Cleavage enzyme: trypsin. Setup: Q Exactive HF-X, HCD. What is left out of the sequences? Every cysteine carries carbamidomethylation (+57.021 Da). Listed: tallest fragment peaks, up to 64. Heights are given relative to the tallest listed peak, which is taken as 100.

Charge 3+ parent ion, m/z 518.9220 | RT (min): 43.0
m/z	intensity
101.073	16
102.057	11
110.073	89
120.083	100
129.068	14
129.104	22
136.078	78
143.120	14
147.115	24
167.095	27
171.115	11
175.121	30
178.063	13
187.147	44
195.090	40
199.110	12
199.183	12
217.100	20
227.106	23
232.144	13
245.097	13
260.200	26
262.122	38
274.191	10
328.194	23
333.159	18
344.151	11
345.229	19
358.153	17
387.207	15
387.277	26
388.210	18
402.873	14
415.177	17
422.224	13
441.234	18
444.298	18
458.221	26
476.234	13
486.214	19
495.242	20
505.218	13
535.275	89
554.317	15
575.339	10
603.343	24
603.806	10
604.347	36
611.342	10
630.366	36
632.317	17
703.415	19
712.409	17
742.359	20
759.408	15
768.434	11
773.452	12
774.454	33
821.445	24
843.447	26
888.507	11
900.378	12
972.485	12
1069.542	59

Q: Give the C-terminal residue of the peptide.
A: R (arginine).

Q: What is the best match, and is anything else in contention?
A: AGYGHPEMGHMLVR [99%]

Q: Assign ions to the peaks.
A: immonium H at 110.07 | y_9(2+) at 535.28 | immonium Y at 136.08 | y_9 at 1069.54 | y_1 at 175.12 | a_5 at 458.22 | y_3 at 387.28 | y_7 at 843.45 | y_5(2+) at 328.19 | y_13(3+) at 495.24 | y_13(2+) at 742.36 | b_5 at 486.21 | y_11(2+) at 632.32 | int(YGH) at 358.15 | int(GYGH) at 415.18 | a_2 at 101.07 | b_2 at 129.07 | y_7(2+) at 422.22 | y_12(3+) at 476.23 | y_8 at 972.49 | b_9 at 900.38 | immonium E at 102.06 | y_10(2+) at 603.81 | y_2 at 274.19